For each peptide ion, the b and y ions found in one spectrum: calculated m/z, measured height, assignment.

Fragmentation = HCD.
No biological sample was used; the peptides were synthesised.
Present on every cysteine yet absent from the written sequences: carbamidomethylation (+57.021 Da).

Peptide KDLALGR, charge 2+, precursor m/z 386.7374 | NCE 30
- 175.119 19 [y1+]
- 232.140 7 [y2+]
- 244.129 8 [b2+]
- 345.224 15 [y3+]
- 357.213 3 [b3+]
- 416.262 35 [y4+]
- 428.250 2 [b4+]
- 529.346 66 [y5+]
- 541.334 1 [b5+]
- 644.373 100 [y6+]

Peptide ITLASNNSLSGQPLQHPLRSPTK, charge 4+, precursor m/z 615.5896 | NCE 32
- 147.113 3 [y1+]
- 215.139 27 [b2+]
- 248.160 1 [y2+]
- 328.223 3 [b3+]
- 345.213 5 [y3+]
- 399.260 6 [b4+]
- 399.745 2 [y7++]
- 425.251 6 [y11+++]
- 432.245 4 [y4+]
- 468.275 5 [y8++]
- 486.292 2 [b5+]
- 532.304 3 [y9++]
- 588.846 3 [y10++]
- 600.335 4 [b6+]
- 637.372 84 [y11++]
- 705.715 1 [b20+++]
- 711.378 1 [y20+++]
- 714.378 7 [b7+]
- 729.912 30 [y13++]
- 738.066 1 [b21+++]
- 773.428 100 [y14++]
- 798.483 26 [y7+]
- 801.410 8 [b8+]
- 829.970 26 [y15++]
- 873.487 11 [y16++]
- 914.494 1 [b9+]
- 930.508 3 [y17++]
- 935.542 11 [y8+]
- 987.529 2 [y18++]
- 1031.045 3 [y19++]
- 1058.069 2 [b20++]
- 1058.548 2 [b11+]
- 1063.601 4 [y9+]
- 1066.564 2 [y20++]
- 1176.685 1 [y10+]
- 1273.738 5 [y11+]

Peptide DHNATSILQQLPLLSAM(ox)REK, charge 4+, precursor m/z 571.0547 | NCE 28
- 147.113 6 [y1+]
- 253.093 9 [b2+]
- 354.199 6 [y9+++]
- 367.136 5 [b3+]
- 369.184 1 [y6++]
- 370.172 3 [b7++]
- 425.726 4 [y7++]
- 426.714 13 [b8++]
- 432.257 1 [y3+]
- 438.173 14 [b4+]
- 477.266 6 [y12+++]
- 482.268 2 [y8++]
- 490.743 4 [b9++]
- 514.961 14 [y13+++]
- 530.795 92 [y9++]
- 539.221 16 [b5+]
- 554.773 6 [b10++]
- 579.292 2 [y4+]
- 587.337 51 [y10++]
- 626.253 47 [b6+]
- 650.329 5 [y5+]
- 651.366 90 [y11++]
- 715.395 100 [y12++]
- 716.383 36 [b13++]
- 737.361 18 [y6+]
- 739.337 66 [b7+]
- 771.937 52 [y13++]
- 772.925 20 [b14++]
- 828.479 3 [y14++]
- 850.445 8 [y7+]
- 852.421 21 [b8+]
- 871.995 3 [y15++]
- 963.529 4 [y8+]
- 980.480 5 [b9+]
- 1060.582 34 [y9+]
- 1173.666 2 [y10+]

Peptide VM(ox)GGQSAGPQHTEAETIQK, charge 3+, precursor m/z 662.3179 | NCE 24
- 147.113 3 [y1+]
- 247.111 20 [b2+]
- 275.171 3 [y2+]
- 304.133 3 [b3+]
- 361.154 2 [b4+]
- 388.255 1 [y3+]
- 489.213 2 [b5+]
- 489.303 2 [y4+]
- 528.770 2 [y9++]
- 533.740 3 [b11++]
- 584.264 2 [b12++]
- 641.325 31 [y11++]
- 647.282 2 [b7+]
- 648.786 1 [b13++]
- 669.836 16 [y12++]
- 689.383 2 [y6+]
- 705.355 7 [y13++]
- 748.871 14 [y14++]
- 799.349 1 [b16++]
- 812.900 3 [y15++]
- 818.425 2 [y7+]
- 841.411 6 [y16++]
- 869.921 100 [y17++]
- 919.473 3 [y8+]
- 943.439 10 [y18++]
- 1056.532 1 [y9+]

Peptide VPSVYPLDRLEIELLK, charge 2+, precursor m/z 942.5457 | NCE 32
- 147.113 58 [y1+]
- 197.128 28 [b2+]
- 260.197 60 [y2+]
- 284.160 69 [b3+]
- 373.281 34 [y3+]
- 383.229 38 [b4+]
- 502.324 16 [y4+]
- 546.292 25 [b5+]
- 635.346 15 [b11++]
- 669.903 11 [y11++]
- 756.409 74 [b13++]
- 812.951 26 [b14++]
- 844.485 16 [y14++]
- 869.493 9 [b15++]
- 871.456 12 [b8+]
- 893.011 66 [y15++]
- 1013.635 18 [y8+]
- 1269.684 22 [b11+]
- 1338.799 100 [y11+]
- 1382.768 9 [b12+]
- 1501.862 38 [y12+]
- 1511.810 32 [b13+]
- 1624.895 24 [b14+]
- 1687.963 19 [y14+]

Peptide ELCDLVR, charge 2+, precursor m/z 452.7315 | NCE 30
- 175.119 32 [y1+]
- 243.134 4 [b2+]
- 274.187 28 [y2+]
- 331.668 22 [y5++]
- 387.271 37 [y3+]
- 388.210 3 [y6++]
- 502.298 70 [y4+]
- 518.192 1 [b4+]
- 662.329 100 [y5+]
- 775.413 4 [y6+]

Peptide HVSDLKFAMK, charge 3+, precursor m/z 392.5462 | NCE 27
- 147.113 45 [y1+]
- 237.135 54 [b2+]
- 278.153 18 [y2+]
- 312.681 11 [y5++]
- 349.190 20 [y3+]
- 369.223 60 [y6++]
- 414.224 4 [b7++]
- 439.194 100 [b4+]
- 470.252 5 [y8++]
- 496.259 78 [y4+]
- 519.786 5 [y9++]
- 552.278 20 [b5+]
- 624.354 29 [y5+]
- 680.373 4 [b6+]

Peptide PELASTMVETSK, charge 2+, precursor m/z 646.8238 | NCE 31
- 147.113 12 [y1+]
- 227.103 100 [b2+]
- 234.145 9 [y2+]
- 335.193 15 [y3+]
- 340.187 43 [b3+]
- 411.224 15 [b4+]
- 464.235 14 [y4+]
- 498.256 4 [b5+]
- 563.304 12 [y5+]
- 694.344 9 [y6+]
- 730.344 4 [b7+]
- 795.392 13 [y7+]
- 829.412 3 [b8+]
- 882.424 39 [y8+]
- 953.461 41 [y9+]
- 958.455 3 [b9+]
- 1066.545 48 [y10+]
- 1195.588 16 [y11+]

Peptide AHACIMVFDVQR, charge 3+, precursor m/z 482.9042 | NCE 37
- 175.119 49 [y1+]
- 209.103 55 [b2+]
- 280.140 38 [b3+]
- 303.178 15 [y2+]
- 402.246 90 [y3+]
- 440.171 66 [b4+]
- 517.273 76 [y4+]
- 553.255 80 [b5+]
- 664.341 100 [y5+]
- 684.296 27 [b6+]
- 763.410 42 [y6+]
- 783.364 4 [b7+]

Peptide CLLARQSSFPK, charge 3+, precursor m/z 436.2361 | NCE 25
- 147.113 3 [y1+]
- 244.166 12 [y2+]
- 274.122 11 [b2+]
- 307.676 1 [b5++]
- 371.705 1 [b6++]
- 387.206 3 [b3+]
- 391.234 1 [y3+]
- 425.233 4 [y7++]
- 458.243 1 [b4+]
- 458.737 1 [b8++]
- 460.751 28 [y8++]
- 478.266 1 [y4+]
- 517.293 100 [y9++]
- 565.298 2 [y5+]
- 573.835 20 [y10++]
- 580.798 1 [b10++]
- 614.344 1 [b5+]
- 693.357 1 [y6+]
- 916.467 1 [b8+]
- 1063.535 1 [b9+]

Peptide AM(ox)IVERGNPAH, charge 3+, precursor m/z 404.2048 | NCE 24
- 156.077 39 [y1+]
- 162.587 1 [y3++]
- 219.080 28 [b2+]
- 227.114 1 [y2+]
- 324.167 4 [y3+]
- 326.170 3 [y6++]
- 332.164 4 [b3+]
- 358.692 1 [b6++]
- 390.691 9 [y7++]
- 431.232 1 [b4+]
- 438.210 1 [y4+]
- 440.225 41 [y8++]
- 444.224 3 [b8++]
- 492.750 1 [b9++]
- 495.231 1 [y5+]
- 496.767 100 [y9++]
- 528.269 1 [b10++]
- 570.285 11 [y10++]
- 651.332 1 [y6+]
- 780.375 1 [y7+]
- 879.443 1 [y8+]
- 887.440 1 [b8+]
- 984.493 1 [b9+]

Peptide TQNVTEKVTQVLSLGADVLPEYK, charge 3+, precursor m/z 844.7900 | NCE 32
- 147.113 14 [y1+]
- 230.114 40 [b2+]
- 310.176 23 [y2+]
- 344.156 14 [b3+]
- 443.225 20 [b4+]
- 536.271 100 [y4+]
- 565.296 12 [b10++]
- 614.830 20 [b11++]
- 649.356 17 [y5+]
- 673.315 10 [b6+]
- 748.424 11 [y6+]
- 863.451 21 [y7+]
- 900.479 15 [b8+]
- 934.488 15 [y8+]
- 991.509 82 [y9+]
- 1104.594 18 [y10+]
- 1129.585 14 [b10+]
- 1191.626 29 [y11+]
- 1228.653 9 [b11+]
- 1304.710 20 [y12+]

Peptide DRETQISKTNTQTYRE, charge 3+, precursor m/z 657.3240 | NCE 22
- 148.060 5 [y1+]
- 304.162 10 [y2+]
- 315.646 11 [b5++]
- 415.704 9 [b7++]
- 467.225 17 [y3+]
- 479.751 9 [b8++]
- 506.738 39 [y8++]
- 530.275 63 [b9++]
- 568.273 35 [y4+]
- 570.786 26 [y9++]
- 587.297 32 [b10++]
- 614.302 100 [y10++]
- 630.284 27 [b5+]
- 637.820 17 [b11++]
- 670.844 15 [y11++]
- 696.331 33 [y5+]
- 701.850 15 [b12++]
- 743.368 54 [b6+]
- 797.379 35 [y6+]
- 830.400 43 [b7+]
- 849.918 9 [y14++]
- 911.422 37 [y7+]
- 958.495 25 [b8+]
- 1012.469 55 [y8+]